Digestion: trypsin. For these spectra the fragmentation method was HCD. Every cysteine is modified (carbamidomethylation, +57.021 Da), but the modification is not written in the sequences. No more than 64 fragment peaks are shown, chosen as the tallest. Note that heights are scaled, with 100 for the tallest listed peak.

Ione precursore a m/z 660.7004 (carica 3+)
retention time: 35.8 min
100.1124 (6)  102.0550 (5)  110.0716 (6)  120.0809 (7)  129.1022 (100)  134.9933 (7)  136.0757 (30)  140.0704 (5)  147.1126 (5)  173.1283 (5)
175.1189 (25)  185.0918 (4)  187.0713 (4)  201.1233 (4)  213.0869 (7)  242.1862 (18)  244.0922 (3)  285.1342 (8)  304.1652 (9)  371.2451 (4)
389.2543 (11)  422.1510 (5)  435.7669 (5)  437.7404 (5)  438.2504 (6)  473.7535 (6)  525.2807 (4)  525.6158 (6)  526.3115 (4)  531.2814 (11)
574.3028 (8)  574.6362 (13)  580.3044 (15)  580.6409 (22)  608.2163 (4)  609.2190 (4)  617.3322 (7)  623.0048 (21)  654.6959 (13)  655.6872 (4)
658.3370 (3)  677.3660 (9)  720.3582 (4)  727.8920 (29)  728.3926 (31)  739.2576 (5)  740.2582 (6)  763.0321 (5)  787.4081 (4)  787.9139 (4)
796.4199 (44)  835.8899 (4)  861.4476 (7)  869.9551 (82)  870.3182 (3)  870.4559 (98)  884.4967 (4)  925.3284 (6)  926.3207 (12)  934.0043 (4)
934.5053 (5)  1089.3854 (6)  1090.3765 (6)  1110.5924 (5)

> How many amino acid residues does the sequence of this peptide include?
16 amino acid residues.

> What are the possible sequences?
LKFHTSRPESFAIYKR
Conf.: 0.99

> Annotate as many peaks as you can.
y1 = 175.1189, y7 = 884.4967, y9 = 1110.5924, y11^2 = 677.3660, y12^2 = 727.8920, y13^2 = 796.4199, y13^3 = 531.2814, y14^2 = 869.9551, y14^3 = 580.3044, y15^2 = 934.0043, y15^3 = 623.0048, b2 = 242.1862, b3 = 389.2543, b4 = 526.3115, y13-18^2 = 787.4081, y13-17^2 = 787.9139, y14-17^2 = 861.4476, b3-18 = 371.2451, parent-18^3 = 654.6959, imm. E = 102.0550, imm. H = 110.0716, imm. F = 120.0809, imm. Y = 136.0757, y14^3 iso1 = 580.6409, y12^2 iso1 = 728.3926, y14^2 iso1 = 870.4559, y15^2 iso1 = 934.5053